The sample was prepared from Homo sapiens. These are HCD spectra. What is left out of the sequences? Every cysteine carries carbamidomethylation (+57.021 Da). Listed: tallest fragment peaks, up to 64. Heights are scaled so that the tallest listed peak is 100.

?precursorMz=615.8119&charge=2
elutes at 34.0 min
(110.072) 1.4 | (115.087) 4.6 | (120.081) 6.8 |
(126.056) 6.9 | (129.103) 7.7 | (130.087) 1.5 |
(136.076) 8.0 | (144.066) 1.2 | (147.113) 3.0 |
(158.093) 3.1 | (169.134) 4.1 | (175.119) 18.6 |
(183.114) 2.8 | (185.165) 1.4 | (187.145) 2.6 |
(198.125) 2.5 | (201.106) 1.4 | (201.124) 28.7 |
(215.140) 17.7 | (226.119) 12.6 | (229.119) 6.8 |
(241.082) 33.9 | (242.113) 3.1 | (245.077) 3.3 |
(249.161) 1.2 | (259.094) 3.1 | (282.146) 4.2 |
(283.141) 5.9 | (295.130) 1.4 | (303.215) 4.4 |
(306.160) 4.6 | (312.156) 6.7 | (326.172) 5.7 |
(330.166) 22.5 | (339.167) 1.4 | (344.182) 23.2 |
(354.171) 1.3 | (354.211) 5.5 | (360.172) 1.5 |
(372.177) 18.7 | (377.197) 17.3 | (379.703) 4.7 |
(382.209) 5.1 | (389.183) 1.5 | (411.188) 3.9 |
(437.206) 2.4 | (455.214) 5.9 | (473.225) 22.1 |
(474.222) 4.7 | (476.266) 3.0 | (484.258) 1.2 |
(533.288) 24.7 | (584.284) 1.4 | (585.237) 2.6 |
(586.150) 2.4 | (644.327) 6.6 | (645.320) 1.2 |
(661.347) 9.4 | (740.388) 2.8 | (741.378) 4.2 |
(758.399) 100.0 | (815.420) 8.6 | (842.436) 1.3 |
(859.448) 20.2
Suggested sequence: (ac)-TDITPQGVAMR 99%
Mods: acetylation on the N-terminus
Monoisotopic mass: 1229.6074 Da
Error: +1.5 ppm
Explained intensity: 80%
Precursor neutral mass: 1229.609 Da
Order not fixed by the main ion series: none
Annotated peaks: 144.066 b1, 158.093 y1-NH3, 175.119 y1, 187.145 IT-CO internal, 198.125 PQ-CO internal, 201.124 DI-CO internal, 215.140 IT internal, 226.119 PQ internal, 229.119 DI internal, 241.082 b2-H2O, 259.094 b2, 283.141 PQG internal, 306.160 y2, 312.156 DIT-H2O internal, 330.166 DIT internal, 344.182 a3, 354.171 b3-H2O, 360.172 y3-NH3, 372.177 b3, 377.197 y3, 379.703 y7 2+, 382.209 PQGV internal, 455.214 b4-H2O, 473.225 b4, 476.266 y4, 533.288 y5, 584.284 PQGVAM internal, 644.327 y6-NH3, 661.347 y6, 741.378 y7-NH3, 758.399 y7, 859.448 y8